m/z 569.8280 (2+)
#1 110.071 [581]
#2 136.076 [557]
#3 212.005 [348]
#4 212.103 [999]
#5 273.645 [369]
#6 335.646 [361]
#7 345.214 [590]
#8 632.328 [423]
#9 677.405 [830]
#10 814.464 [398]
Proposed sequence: PNLHGLFGRK - 0.90
Elemental formula: C52H83N17O12
Error: +0.6 ppm
Matched intensity: 51%
Cleavages seen: 3 of 9
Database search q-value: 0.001
Neutral mass: 1137.641 Da
Peptide ends: one end was not made by the enzyme
Annotated peaks: 677.405: y6, 814.464: y7, 212.103: b2, 110.071: Imm-H

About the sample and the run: Source organism: Haloferax volcanii. Sample conditions: material: cytoplasmic extract, nickel affinity eluate; extract: His6-tag co-affinity isolation, tryptic digest. Protease for the digest: trypsin. Instrument and fragmentation method: LTQ Orbitrap Velos, HCD.